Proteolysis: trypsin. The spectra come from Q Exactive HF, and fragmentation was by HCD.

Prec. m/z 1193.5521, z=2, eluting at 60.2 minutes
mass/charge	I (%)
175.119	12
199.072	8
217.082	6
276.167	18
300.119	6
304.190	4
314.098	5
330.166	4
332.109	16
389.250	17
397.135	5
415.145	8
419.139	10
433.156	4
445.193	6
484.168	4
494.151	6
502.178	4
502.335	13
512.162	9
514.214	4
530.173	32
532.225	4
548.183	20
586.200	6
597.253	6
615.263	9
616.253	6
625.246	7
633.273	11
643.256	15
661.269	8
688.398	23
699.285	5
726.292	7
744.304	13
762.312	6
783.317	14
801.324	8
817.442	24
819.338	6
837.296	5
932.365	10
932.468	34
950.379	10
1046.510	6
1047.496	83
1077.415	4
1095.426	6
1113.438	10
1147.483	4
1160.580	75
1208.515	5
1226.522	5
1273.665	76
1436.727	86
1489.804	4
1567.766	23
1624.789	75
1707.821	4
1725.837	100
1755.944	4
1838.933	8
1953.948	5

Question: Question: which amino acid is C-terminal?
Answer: Arginine, R.

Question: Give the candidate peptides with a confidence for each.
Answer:
- ESTDDITGMYLIDDEGEIITR, 98%

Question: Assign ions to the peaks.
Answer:
| m/z | ion |
|---|---|
| 1725.84 | y15 |
| 1436.73 | y12 |
| 1047.50 | y9 |
| 1273.67 | y11 |
| 1624.79 | y14 |
| 1160.58 | y10 |
| 932.47 | y8 |
| 530.17 | b5-H2O |
| 817.44 | y7 |
| 688.40 | y6 |
| 1567.77 | y13 |
| 548.18 | b5 |
| 276.17 | y2 |
| 389.25 | y3 |
| 332.11 | internal TDD |
| 643.26 | b6-H2O |
| 744.30 | b7-H2O |
| 502.34 | y4 |
| 175.12 | y1 |
| 633.27 | a6 |
| 419.14 | internal STDD |
| 932.37 | b9-H2O |
| 950.38 | b9 |
| 1113.44 | b10 |
| 415.15 | b4-H2O |
| 801.32 | b8-H2O |
| 1838.93 | y16 |
| 199.07 | b2-H2O |
| 661.27 | b6 |
| 217.08 | b2 |
| 300.12 | b3-H2O |
| 819.34 | b8 |
| 445.19 | internal TDDI |
| 1095.43 | b10-H2O |
| 762.31 | b7 |
| 1226.52 | b11 |
| 1953.95 | y17 |
| 1208.52 | b11-H2O |
| 314.10 | internal TDD-H2O |
| 433.16 | b4 |
| 330.17 | internal DIT |
| 1707.82 | y15-H2O |

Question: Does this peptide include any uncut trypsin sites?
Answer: Zero.

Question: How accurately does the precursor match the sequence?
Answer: The theoretical m/z is 1193.5520, which gives an error of +0.1 ppm.

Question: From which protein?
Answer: Photosystem II reaction center Psb28 protein (psb28, Q55356), residues 44 to 64.